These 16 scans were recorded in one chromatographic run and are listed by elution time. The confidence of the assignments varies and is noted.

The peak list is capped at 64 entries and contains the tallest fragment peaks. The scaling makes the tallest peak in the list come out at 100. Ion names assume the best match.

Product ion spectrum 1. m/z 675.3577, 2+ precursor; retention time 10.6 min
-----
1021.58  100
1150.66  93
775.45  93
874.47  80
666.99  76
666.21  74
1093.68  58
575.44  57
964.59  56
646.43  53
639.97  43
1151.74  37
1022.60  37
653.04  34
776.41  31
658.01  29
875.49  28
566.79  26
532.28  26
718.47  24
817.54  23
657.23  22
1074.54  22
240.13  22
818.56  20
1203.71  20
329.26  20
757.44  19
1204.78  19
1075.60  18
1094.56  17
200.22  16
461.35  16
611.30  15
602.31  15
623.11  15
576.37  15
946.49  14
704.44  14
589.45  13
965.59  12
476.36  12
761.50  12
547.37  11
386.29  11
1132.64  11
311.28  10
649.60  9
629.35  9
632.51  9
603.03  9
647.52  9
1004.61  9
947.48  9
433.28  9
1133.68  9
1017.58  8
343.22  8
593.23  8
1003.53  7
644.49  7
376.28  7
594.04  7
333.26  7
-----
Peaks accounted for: 461.35 (y3), 532.28 (y4), 646.43 (y5), 775.45 (y6), 874.47 (y7), 1021.58 (y8), 1150.66 (y9), 639.97 (y10^2), 200.22 (b2), 329.26 (b3), 476.36 (b4), 575.44 (b5), 704.44 (b6), 1074.54 (b9), 1203.71 (b10), 602.31 (b10^2), 629.35 (y5-NH3), 757.44 (y6-H2O), 1003.53 (y8-H2O), 1132.64 (y9-H2O), 311.28 (b3-H2O), 547.37 (a5), 666.21 (precursor-H2O^2), 576.37 (b5 isotope), 647.52 (y5 isotope), 776.41 (y6 isotope), 875.49 (y7 isotope), 1022.60 (y8 isotope), 1075.60 (b9 isotope), 1133.68 (y9-H2O isotope), 1151.74 (y9 isotope), 1204.78 (b10 isotope)
Candidate sequences:
1) AKEFVENAK(cam)EK - 40%
2) AKEFVENAKE(cam)K - 30%
The doubt is over which residue is modified.

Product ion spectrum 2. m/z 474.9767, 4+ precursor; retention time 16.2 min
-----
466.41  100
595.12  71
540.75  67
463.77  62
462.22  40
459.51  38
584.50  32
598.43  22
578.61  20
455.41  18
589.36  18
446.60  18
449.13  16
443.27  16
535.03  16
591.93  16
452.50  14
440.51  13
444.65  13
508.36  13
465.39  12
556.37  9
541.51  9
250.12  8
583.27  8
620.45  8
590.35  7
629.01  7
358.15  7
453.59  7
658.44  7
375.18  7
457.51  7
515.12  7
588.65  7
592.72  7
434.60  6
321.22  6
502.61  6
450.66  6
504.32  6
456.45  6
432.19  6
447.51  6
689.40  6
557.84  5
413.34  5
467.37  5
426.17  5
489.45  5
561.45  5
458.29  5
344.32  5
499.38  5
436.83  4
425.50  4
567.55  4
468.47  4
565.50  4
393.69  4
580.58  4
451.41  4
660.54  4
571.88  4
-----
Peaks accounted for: 375.18 (y3), 504.32 (y4), 556.37 (y9^2), 591.93 (y10^2), 465.39 (b11^3), 508.36 (b12^3), 584.50 (b14^3)
Candidate sequences:
1) (cam)-NYKDHANELNHEVEK - 25%
2) NYK(cam)DHANELNHEVEK - 20%
3) NYKDH(cam)ANELNHEVEK - 15%
4) NYKD(cam)HANELNHEVEK - 10%
The doubt is over which residue is modified.

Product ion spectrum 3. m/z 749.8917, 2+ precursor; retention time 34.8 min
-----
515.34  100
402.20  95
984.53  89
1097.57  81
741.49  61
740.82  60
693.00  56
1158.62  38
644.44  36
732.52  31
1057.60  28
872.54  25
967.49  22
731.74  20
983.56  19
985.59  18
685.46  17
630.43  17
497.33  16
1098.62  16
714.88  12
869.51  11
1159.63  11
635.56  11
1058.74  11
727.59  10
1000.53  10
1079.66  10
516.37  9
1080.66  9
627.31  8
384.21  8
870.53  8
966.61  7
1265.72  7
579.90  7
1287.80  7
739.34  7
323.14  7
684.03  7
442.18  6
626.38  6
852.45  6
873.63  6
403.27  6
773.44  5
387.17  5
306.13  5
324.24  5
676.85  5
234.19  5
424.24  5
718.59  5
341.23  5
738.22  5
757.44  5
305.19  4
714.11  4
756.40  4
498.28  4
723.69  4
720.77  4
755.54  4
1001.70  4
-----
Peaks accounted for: 234.19 (y2), 305.19 (y3), 402.20 (y4), 515.34 (y5), 630.43 (y6), 872.54 (y8), 1000.53 (y9), 1057.60 (y10), 1158.62 (y11), 579.90 (y11^2), 1287.80 (y12), 644.44 (y12^2), 693.00 (y13^2), 341.23 (b3), 442.18 (b4), 627.31 (b6), 756.40 (b7), 869.51 (b8), 984.53 (b9), 1097.57 (b10), 1265.72 (b12), 384.21 (y4-H2O), 497.33 (y5-H2O), 983.56 (y9-NH3), 635.56 (y12-H2O^2), 323.14 (b3-H2O), 424.24 (b4-H2O), 739.34 (b7-NH3), 852.45 (b8-NH3), 966.61 (b9-H2O), 967.49 (b9-NH3), 1079.66 (b10-H2O), 740.82 (precursor-H2O^2), 403.27 (y4 isotope), 516.37 (y5 isotope), 870.53 (b8 isotope), 873.63 (y8 isotope), 985.59 (b9 isotope), 1001.70 (y9 isotope), 1058.74 (y10 isotope), 1098.62 (b10 isotope), 1159.63 (y11 isotope)
Candidate sequences:
1) NPQ(deam)TGKEIDIPASK - 98%

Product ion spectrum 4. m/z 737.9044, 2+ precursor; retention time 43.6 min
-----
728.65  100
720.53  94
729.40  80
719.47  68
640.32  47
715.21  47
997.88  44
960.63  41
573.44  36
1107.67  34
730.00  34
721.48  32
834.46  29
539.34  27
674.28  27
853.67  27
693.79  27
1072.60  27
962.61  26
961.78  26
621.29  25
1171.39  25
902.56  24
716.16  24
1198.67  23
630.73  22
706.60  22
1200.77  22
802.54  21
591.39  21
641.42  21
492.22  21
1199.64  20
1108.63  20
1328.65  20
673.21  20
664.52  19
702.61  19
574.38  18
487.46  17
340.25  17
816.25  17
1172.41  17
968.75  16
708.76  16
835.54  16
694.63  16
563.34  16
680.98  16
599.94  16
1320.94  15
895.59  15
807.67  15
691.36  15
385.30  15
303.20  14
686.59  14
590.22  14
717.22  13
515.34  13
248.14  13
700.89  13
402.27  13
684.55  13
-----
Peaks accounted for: 573.44 (y5), 802.54 (y7), 960.63 (y9), 1107.67 (y10), 515.34 (b5), 902.56 (b9), 1072.60 (b11), 1200.77 (b12), 1328.65 (b13), 385.30 (y3-H2O), 340.25 (a4), 487.46 (a5), 728.65 (precursor-H2O^2), 574.38 (y5 isotope), 961.78 (y9 isotope), 1108.63 (y10 isotope)
Candidate sequences:
1) (+26)-KGGVFGTTQGLQQK - 40%

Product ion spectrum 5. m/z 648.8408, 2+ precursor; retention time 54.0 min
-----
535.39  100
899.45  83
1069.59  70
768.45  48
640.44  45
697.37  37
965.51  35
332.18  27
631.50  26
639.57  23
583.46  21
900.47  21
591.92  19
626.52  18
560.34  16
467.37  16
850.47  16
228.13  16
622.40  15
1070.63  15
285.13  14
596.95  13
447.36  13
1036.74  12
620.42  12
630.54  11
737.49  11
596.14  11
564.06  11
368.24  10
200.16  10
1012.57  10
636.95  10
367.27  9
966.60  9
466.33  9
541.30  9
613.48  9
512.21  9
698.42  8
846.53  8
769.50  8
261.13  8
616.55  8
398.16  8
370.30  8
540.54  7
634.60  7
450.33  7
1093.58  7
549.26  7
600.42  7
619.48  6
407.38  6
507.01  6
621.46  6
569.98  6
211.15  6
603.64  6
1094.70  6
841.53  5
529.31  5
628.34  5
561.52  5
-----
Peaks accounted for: none
Candidate sequences: no confident match

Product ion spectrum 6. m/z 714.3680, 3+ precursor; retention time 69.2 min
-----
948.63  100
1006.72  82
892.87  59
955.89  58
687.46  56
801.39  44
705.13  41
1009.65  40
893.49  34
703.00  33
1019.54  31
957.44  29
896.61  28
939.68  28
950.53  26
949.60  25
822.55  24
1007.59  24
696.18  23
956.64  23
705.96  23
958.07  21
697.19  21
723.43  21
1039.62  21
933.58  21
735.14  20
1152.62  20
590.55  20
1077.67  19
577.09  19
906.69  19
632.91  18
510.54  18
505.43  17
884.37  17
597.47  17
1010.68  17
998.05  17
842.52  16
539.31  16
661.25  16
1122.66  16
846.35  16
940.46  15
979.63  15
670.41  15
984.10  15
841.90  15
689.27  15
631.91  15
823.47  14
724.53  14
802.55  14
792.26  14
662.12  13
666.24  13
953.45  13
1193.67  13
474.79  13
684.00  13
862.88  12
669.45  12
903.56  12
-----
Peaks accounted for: 687.46 (y6), 801.39 (y7), 948.63 (y8), 1019.54 (y9), 510.54 (y9^2), 723.43 (y13^2), 892.87 (y16^2), 896.61 (b8), 1009.65 (b9), 505.43 (b9^2), 1122.66 (b10), 1193.67 (b11), 597.47 (b11^2), 955.89 (b17^2), 984.10 (b18^2), 669.45 (y6-H2O), 802.55 (y7 isotope), 949.60 (y8 isotope), 1010.68 (b9 isotope)
Candidate sequences:
1) (cam)-GIEPNKAEIIAFNGNFHGR - 65%

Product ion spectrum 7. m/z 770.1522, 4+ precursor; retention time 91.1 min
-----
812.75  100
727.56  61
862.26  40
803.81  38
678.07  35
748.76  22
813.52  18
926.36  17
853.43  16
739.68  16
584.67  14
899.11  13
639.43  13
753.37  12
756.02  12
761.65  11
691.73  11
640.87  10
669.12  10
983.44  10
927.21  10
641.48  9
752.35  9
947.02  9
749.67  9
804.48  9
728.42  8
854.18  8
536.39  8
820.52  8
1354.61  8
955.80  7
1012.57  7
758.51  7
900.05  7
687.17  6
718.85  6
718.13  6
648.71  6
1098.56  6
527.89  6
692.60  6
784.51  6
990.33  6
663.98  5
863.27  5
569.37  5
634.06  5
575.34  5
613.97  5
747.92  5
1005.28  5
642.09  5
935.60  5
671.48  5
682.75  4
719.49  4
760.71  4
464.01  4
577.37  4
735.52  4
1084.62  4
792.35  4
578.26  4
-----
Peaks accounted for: 527.89 (y10^2), 584.67 (y11^2), 640.87 (y12^2), 691.73 (y13^2), 748.76 (y14^2), 812.75 (y16^2), 862.26 (y17^2), 990.33 (y19^2), 753.37 (y21^3), 577.37 (b4), 820.52 (b6), 983.44 (b7), 1098.56 (b8), 1354.61 (b10), 678.07 (b10^2), 727.56 (b11^2), 756.02 (b12^2), 899.11 (b15^2), 739.68 (y14-H2O^2)
Candidate sequences:
1) HYLYDQYDQQVGANTIIKPGLQASVVR with an M+1 precursor - 60%
2) HYLYDQYDQQVGAN(deam)TIIKPGLQASVVR - 25%

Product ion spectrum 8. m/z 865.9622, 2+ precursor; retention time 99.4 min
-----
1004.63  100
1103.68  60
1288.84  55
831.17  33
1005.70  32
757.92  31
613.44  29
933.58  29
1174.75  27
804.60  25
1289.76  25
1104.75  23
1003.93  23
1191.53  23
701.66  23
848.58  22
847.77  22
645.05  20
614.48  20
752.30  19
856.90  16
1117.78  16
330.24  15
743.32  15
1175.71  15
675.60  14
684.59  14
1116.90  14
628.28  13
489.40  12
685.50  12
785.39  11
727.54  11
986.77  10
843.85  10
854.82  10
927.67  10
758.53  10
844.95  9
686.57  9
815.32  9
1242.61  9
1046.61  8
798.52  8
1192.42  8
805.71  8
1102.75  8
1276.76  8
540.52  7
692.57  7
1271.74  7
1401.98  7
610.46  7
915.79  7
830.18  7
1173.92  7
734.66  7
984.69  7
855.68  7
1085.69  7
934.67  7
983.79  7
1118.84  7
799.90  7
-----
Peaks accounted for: 489.40 (y4), 675.60 (y6), 804.60 (y7), 933.58 (y8), 1004.63 (y9), 1103.68 (y10), 1174.75 (y11), 1288.84 (y12), 645.05 (y12^2), 1401.98 (y13), 701.66 (y13^2), 757.92 (y14^2), 330.24 (b3), 628.28 (b6), 727.54 (b7), 798.52 (b8), 927.67 (b9), 1242.61 (b12), 1085.69 (y10-H2O), 1271.74 (y12-NH3), 692.57 (y13-H2O^2), 540.52 (b5-NH3), 610.46 (b6-H2O), 856.90 (precursor-H2O^2), 805.71 (y7 isotope), 934.67 (y8 isotope), 1005.70 (y9 isotope), 1104.75 (y10 isotope), 1175.71 (y11 isotope), 1289.76 (y12 isotope)
Candidate sequences:
1) TDLINAVAEQ(deam)ADLTKK - 98%

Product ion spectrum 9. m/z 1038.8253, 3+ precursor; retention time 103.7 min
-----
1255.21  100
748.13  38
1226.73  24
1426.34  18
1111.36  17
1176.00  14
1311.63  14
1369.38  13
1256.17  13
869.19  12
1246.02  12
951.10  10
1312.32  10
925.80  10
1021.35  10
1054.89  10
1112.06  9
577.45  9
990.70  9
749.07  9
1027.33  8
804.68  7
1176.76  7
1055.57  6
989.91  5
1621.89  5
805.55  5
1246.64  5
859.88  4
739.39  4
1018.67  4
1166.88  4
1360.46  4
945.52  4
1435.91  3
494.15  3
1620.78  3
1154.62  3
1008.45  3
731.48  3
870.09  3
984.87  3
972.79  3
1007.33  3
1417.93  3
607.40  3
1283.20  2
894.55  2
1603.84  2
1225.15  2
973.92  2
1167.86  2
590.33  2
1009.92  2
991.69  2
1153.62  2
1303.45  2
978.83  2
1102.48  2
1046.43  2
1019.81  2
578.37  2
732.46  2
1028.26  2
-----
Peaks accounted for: 731.48 (y6), 1153.62 (y9), 577.45 (y9^2), 748.13 (y12^2), 804.68 (y13^2), 869.19 (y14^2), 925.80 (y15^2), 989.91 (y16^2), 1054.89 (y17^2), 1111.36 (y18^2), 1176.00 (y19^2), 1311.63 (y22^2), 494.15 (b4), 607.40 (b5), 894.55 (b8), 1007.33 (b9), 1620.78 (b14), 590.33 (b5-NH3), 1246.02 (y21-H2O^2 or y21-NH3^2)
Candidate sequences:
1) YTNDLGTEIEEIEIPEDH(cam)LDRAEEAR - 25%
2) YTNDLGTEIEEIEIPEDHLD(cam)RAEEAR - 5%
The doubt is over which residue is modified.

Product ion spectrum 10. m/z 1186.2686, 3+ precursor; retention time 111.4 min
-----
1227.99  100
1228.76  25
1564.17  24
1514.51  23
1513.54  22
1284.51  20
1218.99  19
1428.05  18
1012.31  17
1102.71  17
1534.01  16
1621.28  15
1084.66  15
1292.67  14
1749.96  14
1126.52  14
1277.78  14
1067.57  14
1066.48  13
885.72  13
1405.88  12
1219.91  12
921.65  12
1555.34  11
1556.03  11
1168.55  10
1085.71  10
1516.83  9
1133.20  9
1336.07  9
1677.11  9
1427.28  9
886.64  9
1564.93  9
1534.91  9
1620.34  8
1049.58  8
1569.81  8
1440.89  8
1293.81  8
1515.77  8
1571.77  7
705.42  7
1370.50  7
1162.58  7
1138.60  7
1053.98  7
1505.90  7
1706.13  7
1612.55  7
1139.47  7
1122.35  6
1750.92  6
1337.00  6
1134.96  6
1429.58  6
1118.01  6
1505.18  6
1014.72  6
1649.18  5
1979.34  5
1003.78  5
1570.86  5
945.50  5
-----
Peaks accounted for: 885.72 (y9), 1014.72 (y10), 1292.67 (y12), 1405.88 (y13), 1534.01 (y14), 1649.18 (y15), 1749.96 (y16), 1053.98 (y19^2), 1122.35 (y20^2), 1227.99 (y22^2), 1284.51 (y23^2), 1370.50 (y25^2), 1427.28 (y26^2), 1513.54 (y28^2), 1564.17 (y29^2), 1162.58 (y33^3), 1102.71 (b12), 1012.31 (b20^2), 1336.07 (b25^2), 1429.58 (b27^2), 1514.51 (b29^2), 1677.11 (b32^2), 1516.83 (y14-NH3), 1218.99 (y22-H2O^2), 1084.66 (b12-H2O), 1620.34 (b31^2 or y30^2), 886.64 (y9 isotope), 1085.71 (b12-H2O isotope), 1293.81 (y12 isotope), 1534.91 (y14 isotope), 1750.92 (y16 isotope)
Candidate sequences:
1) AASSLTGDNATIPNHKDITDQLDYEGELGIVIGK with an M+1 precursor - 65%
2) AASSLTGDNATIPNHKDITDQ(deam)LDYEGELGIVIGK - 10%
3) AASSLTGDNATIPN(deam)HKDITDQLDYEGELGIVIGK - 10%

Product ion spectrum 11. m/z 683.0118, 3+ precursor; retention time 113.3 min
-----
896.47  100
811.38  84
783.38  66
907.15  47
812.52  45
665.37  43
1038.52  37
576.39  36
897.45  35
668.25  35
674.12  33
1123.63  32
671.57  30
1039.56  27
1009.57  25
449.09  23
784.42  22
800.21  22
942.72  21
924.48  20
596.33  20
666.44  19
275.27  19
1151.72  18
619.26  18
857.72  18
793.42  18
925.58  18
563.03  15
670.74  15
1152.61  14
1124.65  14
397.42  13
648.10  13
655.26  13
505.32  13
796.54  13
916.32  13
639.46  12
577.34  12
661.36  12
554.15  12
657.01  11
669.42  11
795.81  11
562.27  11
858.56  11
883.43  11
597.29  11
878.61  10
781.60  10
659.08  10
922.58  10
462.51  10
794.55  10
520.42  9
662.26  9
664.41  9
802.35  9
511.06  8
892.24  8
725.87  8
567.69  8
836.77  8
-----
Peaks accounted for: 275.27 (y2), 505.32 (y4), 668.25 (y5), 783.38 (y6), 896.47 (y7), 1009.57 (y8), 1123.63 (y9), 562.27 (y9^2), 800.21 (y13^2), 857.72 (y14^2), 907.15 (y15^2), 596.33 (b5), 811.38 (b7), 924.48 (b8), 1038.52 (b9), 1151.72 (b10), 576.39 (b10^2), 665.37 (b6-H2O), 793.42 (b7-H2O), 597.29 (b5 isotope), 666.44 (b6-H2O isotope), 669.42 (y5 isotope), 784.42 (y6 isotope), 794.55 (b7-H2O isotope), 812.52 (b7 isotope), 897.45 (y7 isotope), 1039.56 (b9 isotope), 1124.65 (y9 isotope), 1152.61 (b10 isotope)
Candidate sequences:
1) (+26)-HAVDFSQINILDYDDKK - 85%

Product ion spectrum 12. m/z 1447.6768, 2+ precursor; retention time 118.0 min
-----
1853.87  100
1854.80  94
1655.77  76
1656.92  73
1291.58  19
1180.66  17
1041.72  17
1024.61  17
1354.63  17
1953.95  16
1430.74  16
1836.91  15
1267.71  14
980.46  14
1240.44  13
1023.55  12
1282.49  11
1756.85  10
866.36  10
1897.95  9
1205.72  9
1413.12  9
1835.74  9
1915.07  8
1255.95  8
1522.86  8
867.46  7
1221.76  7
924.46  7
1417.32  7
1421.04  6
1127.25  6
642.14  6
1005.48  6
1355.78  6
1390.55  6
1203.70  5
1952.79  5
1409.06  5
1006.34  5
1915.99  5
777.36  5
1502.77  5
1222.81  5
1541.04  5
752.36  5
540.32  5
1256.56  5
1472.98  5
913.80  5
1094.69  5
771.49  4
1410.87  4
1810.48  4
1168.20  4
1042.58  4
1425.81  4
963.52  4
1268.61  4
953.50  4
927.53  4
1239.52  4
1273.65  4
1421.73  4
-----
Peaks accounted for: 540.32 (y4), 866.36 (y6), 980.46 (y7), 1180.66 (y9), 1267.71 (y10), 1354.63 (y11), 1655.77 (y14), 1756.85 (y15), 1853.87 (y16), 927.53 (y16^2), 1005.48 (y18^2), 1127.25 (y20^2), 1255.95 (y23^2), 1291.58 (y24^2), 1041.72 (b11), 1915.07 (b20), 963.52 (y7-NH3), 1836.91 (y16-NH3), 752.36 (b8-H2O), 924.46 (b10-H2O), 1023.55 (b11-H2O), 1024.61 (b11-NH3), 1221.76 (b13-H2O), 1522.86 (b16-H2O), 1897.95 (b20-NH3), 1042.58 (b11 isotope), 1222.81 (b13-H2O isotope), 1268.61 (y10 isotope), 1355.78 (y11 isotope), 1656.92 (y14 isotope), 1854.80 (y16 isotope), 1915.99 (b20 isotope)
Candidate sequences:
1) DVVATGVQN(deam)GVPTPGFSSSINYYDSYR - 90%
2) DVVATGVQ(deam)NGVPTPGFSSSINYYDSYR - 10%
The doubt is over which residue is modified.

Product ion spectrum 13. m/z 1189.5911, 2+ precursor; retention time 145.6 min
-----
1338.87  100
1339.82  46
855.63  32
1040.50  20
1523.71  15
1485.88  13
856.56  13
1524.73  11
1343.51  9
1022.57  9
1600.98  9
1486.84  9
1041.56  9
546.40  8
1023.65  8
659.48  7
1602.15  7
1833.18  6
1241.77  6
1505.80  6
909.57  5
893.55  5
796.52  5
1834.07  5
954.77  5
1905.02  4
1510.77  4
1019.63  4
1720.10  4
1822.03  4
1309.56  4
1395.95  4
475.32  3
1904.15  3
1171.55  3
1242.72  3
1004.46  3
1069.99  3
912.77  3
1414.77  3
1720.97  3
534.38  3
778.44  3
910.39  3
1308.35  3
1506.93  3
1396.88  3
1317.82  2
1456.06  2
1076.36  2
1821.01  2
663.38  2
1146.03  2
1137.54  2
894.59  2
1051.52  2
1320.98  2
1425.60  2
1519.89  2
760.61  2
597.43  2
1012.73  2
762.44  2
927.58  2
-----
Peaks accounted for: none
Candidate sequences: unknown

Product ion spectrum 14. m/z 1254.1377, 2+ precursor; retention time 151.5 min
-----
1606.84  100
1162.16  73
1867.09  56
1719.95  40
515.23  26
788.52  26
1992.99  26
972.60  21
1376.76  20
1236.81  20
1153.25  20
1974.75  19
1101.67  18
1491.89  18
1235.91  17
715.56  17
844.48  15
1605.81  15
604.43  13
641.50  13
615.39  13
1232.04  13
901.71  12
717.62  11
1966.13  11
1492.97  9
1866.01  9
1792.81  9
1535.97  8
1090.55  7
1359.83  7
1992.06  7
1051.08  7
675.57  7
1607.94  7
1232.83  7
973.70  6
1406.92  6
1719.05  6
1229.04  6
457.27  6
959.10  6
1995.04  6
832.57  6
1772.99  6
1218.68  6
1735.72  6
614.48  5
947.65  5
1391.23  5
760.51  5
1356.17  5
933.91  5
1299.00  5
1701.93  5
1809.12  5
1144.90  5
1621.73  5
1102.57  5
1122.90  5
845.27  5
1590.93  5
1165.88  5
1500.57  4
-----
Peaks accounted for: 515.23 (y4), 614.48 (y5), 715.56 (y6), 844.48 (y7), 972.60 (y8), 1101.67 (y9), 1376.76 (y11), 1491.89 (y12), 1606.84 (y13), 1719.95 (y14), 1867.09 (y15), 1966.13 (y16), 1162.16 (y19^2), 1218.68 (y20^2), 641.50 (b6), 788.52 (b7), 901.71 (b8), 1406.92 (b12), 1535.97 (b13), 1792.81 (b15), 1992.99 (b17), 1359.83 (y11-NH3), 1701.93 (y14-H2O), 1153.25 (y19-H2O^2), 760.51 (a7), 1866.01 (a16), 973.70 (y8 isotope), 1102.57 (y9 isotope), 1492.97 (y12 isotope), 1607.94 (y13 isotope)
Candidate sequences:
1) AIPIFVFLN(deam)DQFEQETVWGPR - 95%

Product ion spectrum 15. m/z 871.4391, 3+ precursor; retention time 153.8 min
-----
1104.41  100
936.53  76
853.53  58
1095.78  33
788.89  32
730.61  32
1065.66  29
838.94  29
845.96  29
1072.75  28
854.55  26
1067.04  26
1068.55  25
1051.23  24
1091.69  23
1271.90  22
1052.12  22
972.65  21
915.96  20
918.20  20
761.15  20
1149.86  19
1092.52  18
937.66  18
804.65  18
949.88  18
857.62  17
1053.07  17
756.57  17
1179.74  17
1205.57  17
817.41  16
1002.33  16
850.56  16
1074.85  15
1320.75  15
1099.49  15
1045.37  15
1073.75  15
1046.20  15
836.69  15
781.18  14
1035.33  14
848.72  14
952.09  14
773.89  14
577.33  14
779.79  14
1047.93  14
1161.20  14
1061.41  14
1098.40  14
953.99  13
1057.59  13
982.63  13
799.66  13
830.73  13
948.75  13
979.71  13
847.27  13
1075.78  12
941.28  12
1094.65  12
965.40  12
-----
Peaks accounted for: 577.33 (y5), 936.53 (y8), 817.41 (y14^2), 1104.41 (y19^2), 1205.57 (b10), 1320.75 (b11), 838.94 (b14^2), 937.66 (y8 isotope)
Candidate sequences:
1) EYLPFESLILDLN(deam)QPFDVTETK - 50%
2) EYLPFESLILDLNQ(deam)PFDVTETK - 35%
The doubt is over which residue is modified.

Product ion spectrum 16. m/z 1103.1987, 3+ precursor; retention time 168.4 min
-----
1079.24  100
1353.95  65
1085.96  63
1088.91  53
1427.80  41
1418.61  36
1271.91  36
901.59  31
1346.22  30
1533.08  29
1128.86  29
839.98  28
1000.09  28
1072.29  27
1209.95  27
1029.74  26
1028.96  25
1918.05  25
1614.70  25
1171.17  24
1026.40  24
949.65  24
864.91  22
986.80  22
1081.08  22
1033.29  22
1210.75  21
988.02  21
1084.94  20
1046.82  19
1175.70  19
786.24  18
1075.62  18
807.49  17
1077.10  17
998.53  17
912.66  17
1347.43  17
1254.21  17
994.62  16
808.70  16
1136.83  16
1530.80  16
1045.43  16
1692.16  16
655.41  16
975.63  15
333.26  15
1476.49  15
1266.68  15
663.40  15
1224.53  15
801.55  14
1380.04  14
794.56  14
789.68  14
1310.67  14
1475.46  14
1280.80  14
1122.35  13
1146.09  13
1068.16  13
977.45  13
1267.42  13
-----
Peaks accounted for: 663.40 (y11^2), 1028.96 (y18^2), 1079.24 (y19^2), 1128.86 (y20^2), 807.49 (y21^3), 1267.42 (y22^2), 1310.67 (y23^2), 1353.95 (y24^2), 1418.61 (y25^2), 1533.08 (y27^2), 1171.17 (b21^2)
Candidate sequences:
1) EITQESSLYVTGTITEDN(deam)RSDLGYEMQVK - 60%
2) EITQESSLYVTGTITEDNRSDLGYEMQVK with an M+1 precursor - 25%
The extra dalton could be deamidation or an isotope peak.

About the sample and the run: The sample was sourced from Staphylococcus aureus subsp. aureus str. Newman. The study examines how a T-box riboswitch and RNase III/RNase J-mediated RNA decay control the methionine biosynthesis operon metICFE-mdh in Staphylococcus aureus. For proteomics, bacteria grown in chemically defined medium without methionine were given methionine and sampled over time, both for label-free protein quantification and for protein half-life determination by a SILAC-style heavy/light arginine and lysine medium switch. Conditions of this sample: strain: Newman; material: cells; medium: chemically defined medium without methionine; treatment: methionine addition after methionine deprivation; dose: 10 mM methionine; time: 240 min after methionine addition; method: Orbitrap Elite, label-free. Protease: trypsin. MS2 fragmentation method: CID. Expect fragment mass errors of up to 0.5 m/z.